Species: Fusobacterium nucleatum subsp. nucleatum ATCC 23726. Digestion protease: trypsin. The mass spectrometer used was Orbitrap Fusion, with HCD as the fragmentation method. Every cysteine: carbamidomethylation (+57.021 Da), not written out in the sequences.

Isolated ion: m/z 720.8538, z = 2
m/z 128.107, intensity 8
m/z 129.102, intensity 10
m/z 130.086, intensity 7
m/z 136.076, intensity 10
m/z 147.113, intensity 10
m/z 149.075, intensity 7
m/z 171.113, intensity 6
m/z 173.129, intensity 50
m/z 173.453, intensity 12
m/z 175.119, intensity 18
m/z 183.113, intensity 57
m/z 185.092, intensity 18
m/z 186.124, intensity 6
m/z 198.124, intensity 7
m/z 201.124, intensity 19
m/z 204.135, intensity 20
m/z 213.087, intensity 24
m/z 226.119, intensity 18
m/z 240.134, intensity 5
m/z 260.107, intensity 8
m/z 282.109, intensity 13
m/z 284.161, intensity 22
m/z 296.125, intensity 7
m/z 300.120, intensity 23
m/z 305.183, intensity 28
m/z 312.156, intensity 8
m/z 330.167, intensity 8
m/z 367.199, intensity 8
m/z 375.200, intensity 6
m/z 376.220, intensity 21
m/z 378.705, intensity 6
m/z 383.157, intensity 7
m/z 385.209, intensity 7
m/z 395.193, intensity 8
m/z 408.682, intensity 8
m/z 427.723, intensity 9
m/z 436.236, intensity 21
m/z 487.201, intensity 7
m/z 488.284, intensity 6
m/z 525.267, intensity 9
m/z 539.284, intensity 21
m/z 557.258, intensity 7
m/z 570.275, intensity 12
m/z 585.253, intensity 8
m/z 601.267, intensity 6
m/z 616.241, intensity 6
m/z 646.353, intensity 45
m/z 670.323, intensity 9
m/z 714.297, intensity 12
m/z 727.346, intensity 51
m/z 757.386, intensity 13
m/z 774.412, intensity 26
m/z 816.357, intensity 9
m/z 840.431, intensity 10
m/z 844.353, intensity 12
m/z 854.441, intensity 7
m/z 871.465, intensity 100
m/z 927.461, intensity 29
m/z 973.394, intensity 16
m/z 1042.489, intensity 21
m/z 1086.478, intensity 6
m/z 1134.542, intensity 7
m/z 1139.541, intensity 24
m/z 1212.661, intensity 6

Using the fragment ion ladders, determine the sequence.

Converting the precursor at m/z 720.8538 (2+) to neutral mass gives 1439.693 Da.

The y ions, taken from the C-terminus, build up from water plus a proton (19.018):
y1 147.113: +128.095 = K
y2 204.135: +57.022 = G
y3 305.183: +101.048 = T
y4 376.220: +71.037 = A
y5 539.284: +163.064 = Y
y6 670.323: +131.039 = M
y7 727.346: +57.023 = G
y8 840.431: +113.085 = L/I
y9 927.461: +87.030 = S
y10 1042.489: +115.028 = D
y11 1139.541: +97.052 = P
From the last y ion to the whole peptide (MH+): 301.16 = an unresolved gap

The steps fix <gap 301.16>PDSLGMYATGK, where a mass stands for residues that they leave open. Mass does not tell L from I, so L stands for either.

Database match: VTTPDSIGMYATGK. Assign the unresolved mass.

VTT accounts for the 301.16 gap (calc. 301.164).
The peptide's calculated mass is 1439.697 Da.

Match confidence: 99%
Fragment annotation:
- 129.10: y1-H2O
- 130.09: y1-NH3
- 136.08: Imm-Y
- 147.11: y1
- 171.11: int IG
- 173.13: a2
- 183.11: b2-H2O
- 185.09: int PD-CO
- 186.12: y2-H2O
- 201.12: b2
- 204.14: y2
- 213.09: int PD
- 282.11: int PDS-H2O
- 284.16: b3-H2O
- 300.12: int PDS
- 305.18: y3
- 376.22: y4
- 539.28: y5
- 570.28: y11^2+
- 601.27: int PDSIGM
- 670.32: y6
- 727.35: y7
- 840.43: y8
- 927.46: y9
- 1042.49: y10
- 1139.54: y11